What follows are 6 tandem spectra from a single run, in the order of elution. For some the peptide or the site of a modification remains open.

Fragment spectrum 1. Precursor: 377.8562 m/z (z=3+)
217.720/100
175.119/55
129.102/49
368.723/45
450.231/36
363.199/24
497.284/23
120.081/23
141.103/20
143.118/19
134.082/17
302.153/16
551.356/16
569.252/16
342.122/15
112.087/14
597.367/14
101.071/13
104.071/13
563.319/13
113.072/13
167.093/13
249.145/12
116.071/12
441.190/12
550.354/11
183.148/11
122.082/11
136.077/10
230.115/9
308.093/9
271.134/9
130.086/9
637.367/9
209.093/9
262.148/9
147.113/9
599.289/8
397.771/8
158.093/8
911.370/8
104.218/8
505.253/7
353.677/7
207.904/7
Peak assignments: Q immonium (101.071) | R-NH3 immonium (112.087) | y1-NH3 (158.093) | y1 (175.119) | y2 (262.148) | b2 (342.122) | y3 (363.199) | b3 (441.190) | y4 (450.231) | b4-CH4SO (505.253) | y5 (563.319) | b4 (569.252)
Interpretation: M[Oxidation]H[Carbamidomethyl]VQLSTSR (prob. 0.45); or [Carbamidomethyl]-M[Oxidation]HVQLSTSR (prob. 0.30)

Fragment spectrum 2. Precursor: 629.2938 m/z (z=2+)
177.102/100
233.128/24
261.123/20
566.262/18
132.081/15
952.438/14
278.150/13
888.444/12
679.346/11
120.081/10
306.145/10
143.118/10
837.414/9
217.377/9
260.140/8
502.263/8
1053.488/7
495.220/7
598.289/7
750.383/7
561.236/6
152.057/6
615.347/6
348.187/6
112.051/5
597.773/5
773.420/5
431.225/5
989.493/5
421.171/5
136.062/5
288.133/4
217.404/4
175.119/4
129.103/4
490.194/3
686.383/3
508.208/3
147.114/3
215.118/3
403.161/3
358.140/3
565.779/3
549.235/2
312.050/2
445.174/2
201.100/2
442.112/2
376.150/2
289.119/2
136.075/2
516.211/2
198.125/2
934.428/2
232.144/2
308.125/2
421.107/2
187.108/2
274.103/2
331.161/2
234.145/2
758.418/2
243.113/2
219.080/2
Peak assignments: F immonium (120.081) | y1-H2O (129.103) | y1 (147.114) | a1 (177.102) | internal AM[Oxidation] (219.080) | y2 (234.145) | internal DSA (274.103) | a2 (278.150) | b2-H2O (288.133) | b2 (306.145) | y3-NH3 (331.161) | y3 (348.187) | b3-H2O (403.161) | b3 (421.171) | y4-CH4SO (431.225) | b4-H2O (490.194) | y4 (495.220) | y5-CH4SO (502.263) | b4 (508.208) | y5-NH3 (549.235) | b5-H2O (561.236) | y5 (566.262) | y6-CH4SO (615.347) | y6 (679.346) | y7-CH4SO (686.383) | y7 (750.383) | y8-CH4SO (773.420) | y8 (837.414) | y9-CH4SO (888.444) | y9-H2O (934.428) | y9 (952.438) | y10-CH4SO (989.493) | y10 (1053.488)
Interpretation: [Carbamidomethyl]-FTDSAIAM[Oxidation]NSK (prob. 0.85)
Precursor mass error: +1.9 ppm
Backbone bonds with an ion: 10 of 10
Protein's organism: Homo sapiens

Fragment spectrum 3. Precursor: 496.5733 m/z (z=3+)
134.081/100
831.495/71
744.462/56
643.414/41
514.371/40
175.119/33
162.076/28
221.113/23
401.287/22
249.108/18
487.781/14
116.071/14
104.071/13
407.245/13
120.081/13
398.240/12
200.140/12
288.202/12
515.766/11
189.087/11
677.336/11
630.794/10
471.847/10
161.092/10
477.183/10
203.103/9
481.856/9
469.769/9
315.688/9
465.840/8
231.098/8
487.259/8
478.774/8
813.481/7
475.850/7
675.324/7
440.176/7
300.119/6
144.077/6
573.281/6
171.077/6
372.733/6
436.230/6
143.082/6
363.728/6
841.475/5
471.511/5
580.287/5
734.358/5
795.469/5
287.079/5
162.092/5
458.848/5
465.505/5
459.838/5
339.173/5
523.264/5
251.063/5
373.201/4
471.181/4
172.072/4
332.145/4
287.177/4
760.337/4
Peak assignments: y1 (175.119) | a2 (200.140) | y2 (288.202) | y4 2+ (315.688) | y5 2+ (373.201) | b4-H2O (440.176) | y7 2+ (487.259) | y8 2+ (515.766) | y9 2+ (573.281) | y10 2+ (630.794)
Interpretation: NLDDGIDDE[Carbamidomethyl]RLR (prob. 0.25); or NLDDGIDD[Carbamidomethyl]ERLR (prob. 0.15)

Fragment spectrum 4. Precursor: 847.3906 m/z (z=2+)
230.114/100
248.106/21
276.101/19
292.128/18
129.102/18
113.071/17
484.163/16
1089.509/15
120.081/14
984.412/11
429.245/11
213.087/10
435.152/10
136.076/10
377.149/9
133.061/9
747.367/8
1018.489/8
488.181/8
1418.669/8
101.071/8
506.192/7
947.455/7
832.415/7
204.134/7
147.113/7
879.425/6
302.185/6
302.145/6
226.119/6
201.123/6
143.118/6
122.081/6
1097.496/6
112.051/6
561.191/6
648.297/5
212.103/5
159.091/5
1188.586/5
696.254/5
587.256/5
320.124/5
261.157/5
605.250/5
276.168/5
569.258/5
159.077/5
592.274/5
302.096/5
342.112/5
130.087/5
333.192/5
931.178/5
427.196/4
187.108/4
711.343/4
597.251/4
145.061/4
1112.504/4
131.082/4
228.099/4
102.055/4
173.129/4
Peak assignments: E immonium (102.055) | y1-H2O (129.102) | y1-NH3 (130.087) | y1 (147.113) | W immonium (159.091) | b2-CH4SO (212.103) | a2 (248.106) | b2 (276.101) | y2 (333.192) | b3 (377.149) | b4-H2O (488.181) | b4 (506.192) | b5-H2O (587.256) | b5 (605.250) | y5 (648.297) | y7 (832.415) | y8 (947.455) | y9 (1018.489) | y10 (1089.509) | y11 (1188.586) | y13 (1418.669)
Interpretation: [Carbamidomethyl]-M[Oxidation]ATEVAADALGEEWK (prob. 0.65)

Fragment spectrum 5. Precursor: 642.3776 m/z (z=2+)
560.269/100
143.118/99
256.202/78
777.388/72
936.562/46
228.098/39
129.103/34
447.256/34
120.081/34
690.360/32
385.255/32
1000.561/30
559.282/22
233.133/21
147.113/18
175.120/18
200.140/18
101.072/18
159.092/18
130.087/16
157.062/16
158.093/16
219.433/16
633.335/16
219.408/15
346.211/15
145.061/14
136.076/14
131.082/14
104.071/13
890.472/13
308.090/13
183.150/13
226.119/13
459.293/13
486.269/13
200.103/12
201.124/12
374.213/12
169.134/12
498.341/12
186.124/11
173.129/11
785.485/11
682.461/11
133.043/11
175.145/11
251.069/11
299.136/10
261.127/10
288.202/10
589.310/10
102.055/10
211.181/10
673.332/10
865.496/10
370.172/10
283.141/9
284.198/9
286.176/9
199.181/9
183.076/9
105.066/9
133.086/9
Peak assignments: a1 (143.118) | y1-NH3 (158.093) | y1 (175.120) | a2 (256.202) | b2 (284.198) | y2 (288.202) | y3 (385.255) | y4 (498.341) | b6 (673.332) | y6 (682.461) | y9-CH4SO (936.562) | y9 (1000.561)
Interpretation: [Carbamidomethyl]-LIGNM[Oxidation]ALLPIR (prob. 0.70)

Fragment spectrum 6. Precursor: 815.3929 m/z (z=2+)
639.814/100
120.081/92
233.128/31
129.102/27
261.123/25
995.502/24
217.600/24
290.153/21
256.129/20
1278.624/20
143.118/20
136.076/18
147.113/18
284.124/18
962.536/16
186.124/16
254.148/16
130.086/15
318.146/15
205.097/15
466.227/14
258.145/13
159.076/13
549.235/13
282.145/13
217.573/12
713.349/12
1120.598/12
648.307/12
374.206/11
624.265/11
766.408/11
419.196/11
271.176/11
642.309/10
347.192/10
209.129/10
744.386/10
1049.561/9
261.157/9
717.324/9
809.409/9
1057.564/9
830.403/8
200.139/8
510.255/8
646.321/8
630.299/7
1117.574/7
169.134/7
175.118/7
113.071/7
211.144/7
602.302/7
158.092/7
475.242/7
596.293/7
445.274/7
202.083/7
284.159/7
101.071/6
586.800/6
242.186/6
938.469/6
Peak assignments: F immonium (120.081) | y1-H2O (129.102) | y1-NH3 (130.086) | Y immonium (136.076) | y1 (147.113) | b2 (205.097) | y2-H2O (258.145) | y3 (347.192) | y4 (510.255) | y11 2+ (639.814) | y12 2+ (713.349) | y9 (995.502) | y11 (1278.624)
Interpretation: FGFPE[Carbamidomethyl]GSVELYAEK (prob. 0.50); or FGFPEGSVE[Carbamidomethyl]LYAEK (prob. 0.20)

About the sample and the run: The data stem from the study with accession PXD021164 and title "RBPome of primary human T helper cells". Species sampled: Homo sapiens. The study maps RNA-binding proteins (the RBPome) of primary T helper cells by UV crosslinking followed by oligo-dT RNA interactome capture and orthogonal organic phase separation. This human RNA interactome capture subset compares UV-crosslinked with non-crosslinked CD4+ T cell blasts cultured under TH0 conditions from separate donors, plus one induced regulatory T cell sample. Recorded for this sample: material: CD4+ T helper cells (TH0 culture); treatment: UV crosslinking; extract: oligo-dT RNA interactome capture eluate, RNase treated. Digested with trypsin. The instrument in this experiment was Q Exactive HF; ions were fragmented by HCD.